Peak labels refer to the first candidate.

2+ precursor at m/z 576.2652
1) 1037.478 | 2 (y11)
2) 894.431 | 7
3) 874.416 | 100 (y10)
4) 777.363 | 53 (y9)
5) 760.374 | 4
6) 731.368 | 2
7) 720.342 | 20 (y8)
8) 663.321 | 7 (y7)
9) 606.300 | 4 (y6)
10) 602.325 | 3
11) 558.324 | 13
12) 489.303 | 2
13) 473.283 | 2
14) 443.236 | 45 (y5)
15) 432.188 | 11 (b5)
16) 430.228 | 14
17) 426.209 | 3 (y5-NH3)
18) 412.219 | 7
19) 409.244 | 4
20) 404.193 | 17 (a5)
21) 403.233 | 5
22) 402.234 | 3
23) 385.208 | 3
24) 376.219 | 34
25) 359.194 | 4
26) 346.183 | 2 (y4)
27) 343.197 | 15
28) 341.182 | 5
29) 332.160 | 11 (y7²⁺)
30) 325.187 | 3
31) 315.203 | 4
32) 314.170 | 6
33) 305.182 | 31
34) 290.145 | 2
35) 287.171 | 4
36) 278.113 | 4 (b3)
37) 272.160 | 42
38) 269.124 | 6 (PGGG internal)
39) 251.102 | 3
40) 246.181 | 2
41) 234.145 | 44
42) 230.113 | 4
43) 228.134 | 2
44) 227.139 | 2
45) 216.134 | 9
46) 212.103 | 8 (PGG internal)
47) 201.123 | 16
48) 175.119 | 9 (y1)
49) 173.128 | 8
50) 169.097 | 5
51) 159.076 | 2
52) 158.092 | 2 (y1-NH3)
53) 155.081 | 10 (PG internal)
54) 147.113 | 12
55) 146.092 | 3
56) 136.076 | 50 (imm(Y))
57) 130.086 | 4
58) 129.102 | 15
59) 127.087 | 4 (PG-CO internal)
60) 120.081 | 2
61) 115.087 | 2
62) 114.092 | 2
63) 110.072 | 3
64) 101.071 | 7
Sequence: GGYPGGGYPGGGR, 99%
Modifications: none
Elemental formula: C50H70N16O16
Theoretical neutral mass: 1150.5156 Da
Matched intensity: 50%
Backbone bonds with an ion: 9 of 12
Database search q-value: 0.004
Observed mass: 1150.516 Da
Cleavage: one end was not made by the enzyme
Residues whose order the peaks leave open: none

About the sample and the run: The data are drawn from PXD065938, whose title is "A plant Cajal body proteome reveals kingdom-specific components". The sample was obtained from Nicotiana benthamiana. The sample: material: leaf; extract: streptavidin-enriched biotinylated proteins; treatment: biotin labelling; method: Q Exactive HF, top7; pooled peak list. Protease used: trypsin. Peaks come from MaxQuant's processed lists, in which most multiply charged fragments are given as 1+.